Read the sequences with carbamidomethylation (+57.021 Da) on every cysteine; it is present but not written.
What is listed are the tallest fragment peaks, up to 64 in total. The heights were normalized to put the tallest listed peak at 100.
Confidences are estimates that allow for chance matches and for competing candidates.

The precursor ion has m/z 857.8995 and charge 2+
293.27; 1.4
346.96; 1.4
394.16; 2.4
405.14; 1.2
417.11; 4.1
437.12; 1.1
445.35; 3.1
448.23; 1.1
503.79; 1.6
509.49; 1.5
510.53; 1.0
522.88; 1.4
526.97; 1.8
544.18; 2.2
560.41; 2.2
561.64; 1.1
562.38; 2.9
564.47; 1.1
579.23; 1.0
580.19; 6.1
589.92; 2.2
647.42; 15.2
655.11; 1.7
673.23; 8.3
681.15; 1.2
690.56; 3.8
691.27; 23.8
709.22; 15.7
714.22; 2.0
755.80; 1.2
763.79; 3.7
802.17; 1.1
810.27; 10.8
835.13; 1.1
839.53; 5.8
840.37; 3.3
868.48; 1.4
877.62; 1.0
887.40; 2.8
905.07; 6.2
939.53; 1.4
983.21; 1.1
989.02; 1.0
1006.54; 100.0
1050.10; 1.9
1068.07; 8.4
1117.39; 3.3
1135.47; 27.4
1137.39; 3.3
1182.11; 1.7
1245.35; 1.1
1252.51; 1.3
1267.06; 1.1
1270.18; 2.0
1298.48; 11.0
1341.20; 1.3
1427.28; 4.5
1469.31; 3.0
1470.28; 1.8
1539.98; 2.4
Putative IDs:
  TSVEYEPVYSDAQAR (confidence 99%)
Mods: none
Molecular formula: C74H111N19O28
Theoretical neutral mass: 1713.7846 Da
Intensity explained: 75%
Backbone bonds with an ion: 9 of 14
Protein: Os02g0125100 protein (Os02g0125100, Q6Z702)
Residues whose order the peaks leave open: T1-S2, V3-E4, P7-V8, A12-Q13, A14-R15
What each peak is:
ion	m/z
y9	1006.54
y10	1135.47
b6-H2O	691.27
b6	709.22
y6	647.42
y11	1298.48
y7	810.27
b9	1068.07
b5	580.19
b4	417.11
y13 2+	763.79
b10-H2O	1137.39
y10-H2O	1117.39
y4	445.35
b13	1469.31
b5-H2O	562.38
b8-H2O	887.40
y5	560.41
b13 isotope	1470.28

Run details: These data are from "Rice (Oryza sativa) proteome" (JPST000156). The specimen is from Oryza sativa. Recorded for this sample: material: undifferentiated cultured cells; extract: tryptic digest; fraction: SCX fraction 1. Digestion was done with trypsin. Instrument of acquisition: LTQ Orbitrap. Fragment m/z values are accurate only to about 0.5.